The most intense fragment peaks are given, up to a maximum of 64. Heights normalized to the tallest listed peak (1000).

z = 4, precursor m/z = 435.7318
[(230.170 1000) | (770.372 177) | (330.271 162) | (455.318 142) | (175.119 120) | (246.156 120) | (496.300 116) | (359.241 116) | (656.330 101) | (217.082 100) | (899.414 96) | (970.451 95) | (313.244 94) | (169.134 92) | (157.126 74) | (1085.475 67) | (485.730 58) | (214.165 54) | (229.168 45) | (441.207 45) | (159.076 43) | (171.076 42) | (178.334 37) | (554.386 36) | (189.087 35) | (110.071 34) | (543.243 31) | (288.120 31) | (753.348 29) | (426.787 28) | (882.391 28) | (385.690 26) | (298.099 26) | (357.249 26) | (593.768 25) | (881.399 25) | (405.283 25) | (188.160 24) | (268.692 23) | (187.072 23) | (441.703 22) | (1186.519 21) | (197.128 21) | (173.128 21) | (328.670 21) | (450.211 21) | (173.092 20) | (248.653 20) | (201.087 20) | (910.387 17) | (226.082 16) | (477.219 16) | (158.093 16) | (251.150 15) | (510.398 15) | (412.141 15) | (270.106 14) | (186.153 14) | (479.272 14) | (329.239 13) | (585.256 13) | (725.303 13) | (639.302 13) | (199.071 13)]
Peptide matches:
- K(+229.16)PVTDAENC(+57.02)HLAR (very likely)
- (+229.16)-KPVTDAENC(+57.02)HLAR (long shot)
Modified residues: a TMT 6/10/11-plex tag on K1 and carbamidomethylation on C9; Calculated mass: 1738.8987 Da; Explained intensity: 86%; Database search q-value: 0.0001; Source protein: Serotransferrin (TF, Q29443); Residues: 595-607; Taxon: Bos taurus
Fragment matches, taking the likeliest candidate:
[(230.170 1000) <whole tag> | (770.372 177) <y6> | (330.271 162) <a1> | (455.318 142) <b2> | (175.119 120) <y1> | (246.156 120) <y2> | (496.300 116) <y4> | (359.241 116) <y3> | (656.330 101) <y5> | (217.082 100) <internal TD> | (899.414 96) <y7> | (970.451 95) <y8> | (313.244 94) <?> | (169.134 92) <internal PV-CO> | (157.126 74) <?> | (1085.475 67) <y9> | (485.730 58) <y8(2+)> | (214.165 54) <?> | (229.168 45) <?> | (441.207 45) <y7-H2O(2+)> | (159.076 43) <internal DA-CO> | (171.076 42) <?> | (178.334 37) <?> | (554.386 36) <b3> | (189.087 35) <internal TD-CO> | (110.071 34) <Imm-H> | (543.243 31) <y9(2+)> | (288.120 31) <internal TDA> | (753.348 29) <y6-NH3> | (426.787 28) <?> | (882.391 28) <y7-NH3> | (385.690 26) <y6(2+)> | (298.099 26) <internal C(+57.02)H> | (357.249 26) <?> | (593.768 25) <y10(2+)> | (881.399 25) <y7-H2O> | (405.283 25) <?> | (188.160 24) <?> | (268.692 23) <b3-H2O(2+)> | (187.072 23) <internal DA> | (441.703 22) <y7-NH3(2+)> | (1186.519 21) <y10> | (197.128 21) <internal PV> | (173.128 21) <?> | (328.670 21) <y5(2+)> | (450.211 21) <y7(2+)> | (173.092 20) <internal AE-CO> | (248.653 20) <y4(2+)> | (201.087 20) <internal AE> | (910.387 17) <?> | (226.082 16) <?> | (477.219 16) <y8-NH3(2+)> | (158.093 16) <y1-NH3> | (251.150 15) <internal HL> | (510.398 15) <?> | (412.141 15) <internal NC(+57.02)H> | (270.106 14) <internal TDA-H2O> | (186.153 14) <?> | (479.272 14) <y4-NH3> | (329.239 13) <?> | (585.256 13) <y10-NH3(2+)> | (725.303 13) <?> | (639.302 13) <y5-NH3> | (199.071 13) <internal TD-H2O>]

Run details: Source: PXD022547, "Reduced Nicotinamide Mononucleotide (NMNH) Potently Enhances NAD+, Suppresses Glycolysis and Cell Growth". Derived from Homo sapiens. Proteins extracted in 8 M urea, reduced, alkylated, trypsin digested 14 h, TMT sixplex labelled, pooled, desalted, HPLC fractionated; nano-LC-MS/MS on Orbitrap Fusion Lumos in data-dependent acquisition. Sample conditions: material: cultured cells. Proteolytic enzyme: trypsin. Mass spectrometer Orbitrap Fusion Lumos, fragmentation HCD.